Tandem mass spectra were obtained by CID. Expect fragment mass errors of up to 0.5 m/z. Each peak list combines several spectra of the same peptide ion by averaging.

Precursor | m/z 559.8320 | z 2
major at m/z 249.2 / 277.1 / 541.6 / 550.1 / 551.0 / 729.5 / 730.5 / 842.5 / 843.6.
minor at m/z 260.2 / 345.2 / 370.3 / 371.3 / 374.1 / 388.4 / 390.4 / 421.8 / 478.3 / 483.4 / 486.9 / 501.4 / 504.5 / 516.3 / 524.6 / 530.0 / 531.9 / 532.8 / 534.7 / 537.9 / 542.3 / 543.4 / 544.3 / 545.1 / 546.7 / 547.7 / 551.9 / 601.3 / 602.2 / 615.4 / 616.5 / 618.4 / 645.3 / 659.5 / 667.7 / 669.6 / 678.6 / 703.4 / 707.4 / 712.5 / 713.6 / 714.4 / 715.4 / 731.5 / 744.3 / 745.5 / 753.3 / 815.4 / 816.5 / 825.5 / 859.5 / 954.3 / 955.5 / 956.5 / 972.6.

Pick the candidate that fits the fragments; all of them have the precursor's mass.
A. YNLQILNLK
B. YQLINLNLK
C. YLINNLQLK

Pick C, YLINNLQLK.

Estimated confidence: secure
Assigned peaks: a2+ at 249.2 | y2+ at 260.2 | b2+ at 277.1 | y3-H2O+ at 370.3 | y3-NH3+ at 371.3 | y3+ at 388.4 | b3+ at 390.4 | y7++ at 421.8 | y4-H2O+ at 483.4 | y4+ at 501.4 | precursor-H2O++ at 551.0 | b5-NH3+ at 601.3 | y5+ at 615.4 | y5+ isotope at 616.5 | b5+ at 618.4 | b6-NH3+ at 714.4 | b6-NH3+ isotope at 715.4 | y6+ at 729.5 | y6+ isotope at 730.5 | b6+ at 731.5 | y7-NH3+ at 825.5 | y7+ at 842.5 | y7+ isotope at 843.6 | b7+ at 859.5 | y8+ or b8-NH3+ at 955.5 | b8+ at 972.6